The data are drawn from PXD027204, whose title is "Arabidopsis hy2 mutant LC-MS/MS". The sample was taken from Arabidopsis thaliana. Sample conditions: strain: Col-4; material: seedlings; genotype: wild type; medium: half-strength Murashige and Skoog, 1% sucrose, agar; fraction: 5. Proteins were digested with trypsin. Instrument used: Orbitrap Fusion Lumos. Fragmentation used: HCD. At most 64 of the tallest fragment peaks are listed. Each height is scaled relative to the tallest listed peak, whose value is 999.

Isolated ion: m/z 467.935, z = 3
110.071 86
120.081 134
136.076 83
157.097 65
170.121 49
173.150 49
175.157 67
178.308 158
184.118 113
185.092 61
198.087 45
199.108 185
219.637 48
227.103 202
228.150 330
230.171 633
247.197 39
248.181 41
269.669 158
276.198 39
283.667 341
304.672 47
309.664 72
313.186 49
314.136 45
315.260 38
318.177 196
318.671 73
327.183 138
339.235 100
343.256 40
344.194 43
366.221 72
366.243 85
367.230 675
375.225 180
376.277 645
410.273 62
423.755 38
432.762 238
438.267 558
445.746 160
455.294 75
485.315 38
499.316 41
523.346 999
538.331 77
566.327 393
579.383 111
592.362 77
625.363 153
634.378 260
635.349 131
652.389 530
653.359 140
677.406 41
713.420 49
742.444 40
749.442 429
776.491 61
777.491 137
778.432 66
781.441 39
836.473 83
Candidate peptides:
1. [TMT6plex]-HAQSPEFK[TMT6plex] (prob. 99%)
Modified residues: a TMT 6/10/11-plex tag on the N-terminus and a TMT 6/10/11-plex tag on K8
Monoisotopic mass: 1400.7818 Da
Explained intensity: 75%
Backbone bonds with an ion: 7 of 7
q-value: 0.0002
Residues whose order the peaks leave open: none
Fragment matches:
376.277: y1
523.346: y2
652.389: y3
749.442: y4
375.225: y4 2+
836.473: y5
367.230: b1
184.118: b1 2+
438.267: b2
219.637: b2 2+
566.327: b3
283.667: b3 2+
653.359: b4
327.183: b4 2+
634.378: y3-H2O
366.221: y4-H2O 2+
635.349: b4-H2O
318.177: b4-H2O 2+
318.671: b4-NH3 2+
339.235: a1
410.273: a2
538.331: a3
625.363: a4
157.097: int. SP-CO
185.092: int. SP
199.108: int. PE-CO
227.103: int. PE
314.136: int. SPE
110.071: H immonium
120.081: F immonium
230.171: tag ion